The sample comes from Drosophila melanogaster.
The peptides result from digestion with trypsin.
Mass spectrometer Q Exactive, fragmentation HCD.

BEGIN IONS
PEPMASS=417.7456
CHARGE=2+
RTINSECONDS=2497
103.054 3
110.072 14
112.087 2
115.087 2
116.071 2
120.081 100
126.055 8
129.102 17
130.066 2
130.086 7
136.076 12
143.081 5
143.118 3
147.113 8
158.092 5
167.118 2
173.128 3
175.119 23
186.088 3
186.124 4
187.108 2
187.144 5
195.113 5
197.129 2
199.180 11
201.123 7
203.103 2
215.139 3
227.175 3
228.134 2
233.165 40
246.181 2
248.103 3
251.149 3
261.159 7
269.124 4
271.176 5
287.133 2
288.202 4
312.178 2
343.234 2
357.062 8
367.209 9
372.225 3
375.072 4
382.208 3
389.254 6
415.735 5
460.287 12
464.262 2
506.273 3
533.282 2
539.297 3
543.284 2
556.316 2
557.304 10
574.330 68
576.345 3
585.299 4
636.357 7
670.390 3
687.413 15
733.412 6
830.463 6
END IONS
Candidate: FLNATIR (almost certain, 99%)
Modified residues: none; Mass error: +0.8 ppm; Bonds covered: 6 of 6; Protein match: Deoxyribodipyrimidine photo-lyase (phr, Q24443); Species: Drosophila melanogaster; Measured neutral mass: 833.477 Da; Residues the ladder does not order: none
Identified fragments: 120.081 is immonium F; 574.330 is y5; 233.165 is a2; 175.119 is y1; 687.413 is y6; 460.287 is y4; 557.304 is y5-NH3; 261.159 is b2; 389.254 is y3; 158.092 is y1-NH3; 187.144 is internal TI-CO; 271.176 is y2-NH3; 288.202 is y2; 269.124 is internal NAT-H2O; 215.139 is internal TI; 670.390 is y6-NH3; 372.225 is y3-NH3; 186.088 is internal NA; 112.087 is immonium R-NH3; 287.133 is internal NAT; 228.134 is internal LN; 197.129 is internal TI-H2O; 556.316 is y5-H2O